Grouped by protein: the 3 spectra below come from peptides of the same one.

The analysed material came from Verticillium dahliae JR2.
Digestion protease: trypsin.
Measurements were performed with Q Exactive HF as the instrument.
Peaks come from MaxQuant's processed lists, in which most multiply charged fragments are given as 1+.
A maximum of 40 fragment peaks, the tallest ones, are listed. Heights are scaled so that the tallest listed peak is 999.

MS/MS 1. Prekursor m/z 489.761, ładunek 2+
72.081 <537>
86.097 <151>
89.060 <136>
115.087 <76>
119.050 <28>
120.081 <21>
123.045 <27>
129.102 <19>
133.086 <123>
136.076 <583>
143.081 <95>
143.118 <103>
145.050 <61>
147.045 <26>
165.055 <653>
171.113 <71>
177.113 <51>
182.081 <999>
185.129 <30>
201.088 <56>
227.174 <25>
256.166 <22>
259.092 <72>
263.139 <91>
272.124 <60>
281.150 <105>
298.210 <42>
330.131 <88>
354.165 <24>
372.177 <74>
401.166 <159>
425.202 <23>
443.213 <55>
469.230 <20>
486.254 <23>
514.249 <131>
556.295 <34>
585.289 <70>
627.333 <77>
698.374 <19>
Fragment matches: y1 182.081, y2 281.150, b2 143.081, b3 272.124, b4 401.166, b5 514.249, b6 627.333, b7 698.374, y2-18 263.139, a2 115.087, a5 486.254, int. AV-28 143.118, int. AV 171.113, int. IA 185.129, int. AE 201.088, int. II 227.174, int. EE 259.092, int. IIA 298.210, int. AEE 330.131, int. EEI-18 354.165, int. EEI 372.177, int. AEEI 443.213, imm. V 72.081, imm. L/I 86.097, imm. Y 136.076
Best hit: AAEEIIAVY 99%

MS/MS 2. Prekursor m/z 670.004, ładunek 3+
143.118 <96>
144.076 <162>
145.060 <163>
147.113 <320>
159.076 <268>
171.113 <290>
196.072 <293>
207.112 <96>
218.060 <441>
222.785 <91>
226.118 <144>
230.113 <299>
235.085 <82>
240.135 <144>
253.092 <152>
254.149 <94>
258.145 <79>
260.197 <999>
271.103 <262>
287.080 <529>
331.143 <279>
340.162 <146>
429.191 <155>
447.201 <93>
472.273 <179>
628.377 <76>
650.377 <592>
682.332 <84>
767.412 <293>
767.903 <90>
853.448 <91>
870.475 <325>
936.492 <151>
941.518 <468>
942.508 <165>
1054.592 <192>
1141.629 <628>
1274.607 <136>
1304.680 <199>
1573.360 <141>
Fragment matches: y1 147.113, y2 260.197, y4 472.273, y5 628.377, y7 870.475, y8 941.518, y9 1054.592, y10 1141.629, y11 1304.680, y14^2 767.412, b2 145.060, y7-17 853.448, b3-18 287.080, int. GL-28 143.118, int. SA 159.076, int. GL 171.113, int. C(cam)G 218.060, int. SAA 230.113, int. GLS-18 240.135, int. GLS 258.145, int. C(cam)GL 331.143
Best hit: GSC(cam)GLSAAYSLANQRPDLK 99%

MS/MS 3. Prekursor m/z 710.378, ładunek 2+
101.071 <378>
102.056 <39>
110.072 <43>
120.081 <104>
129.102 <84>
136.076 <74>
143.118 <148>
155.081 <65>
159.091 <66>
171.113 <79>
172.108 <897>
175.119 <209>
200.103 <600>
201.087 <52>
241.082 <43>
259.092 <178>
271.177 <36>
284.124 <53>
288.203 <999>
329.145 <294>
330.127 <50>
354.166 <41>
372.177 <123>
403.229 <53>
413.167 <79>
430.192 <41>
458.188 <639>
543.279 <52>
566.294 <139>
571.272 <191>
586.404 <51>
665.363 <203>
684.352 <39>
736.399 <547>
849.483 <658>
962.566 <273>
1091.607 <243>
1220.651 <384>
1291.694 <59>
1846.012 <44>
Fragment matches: y1 175.119, y2 288.203, y3 403.229, y4 566.294, y5 665.363, y6 736.399, y7 849.483, y8 962.566, y9 1091.607, y10 1220.651, y11 1291.694, b2 200.103, b3 329.145, b4 458.188, b5 571.272, b6 684.352, y2-17 271.177, a1 101.071, a2 172.108, a4 430.192, a5 543.279, int. AV-28 143.118, int. AV 171.113, int. AE 201.087, int. EE-18 241.082, int. EE 259.092, int. AEE 330.127, int. EEI-18 354.166, int. EEI 372.177, imm. E 102.056, imm. Y 136.076
Best hit: (cam)-AAEEIIAVYDIR 85%

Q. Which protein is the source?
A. Thiamine thiazole synthase (thi4, U6EAH4).

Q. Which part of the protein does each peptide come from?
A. GSCGLSAAYSLANQRPDLK (78-96), AAEEIIAVY (319-327), AAEEIIAVYDIR (319-330).

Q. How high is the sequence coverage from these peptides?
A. 31 of 336 residues; coverage 9%.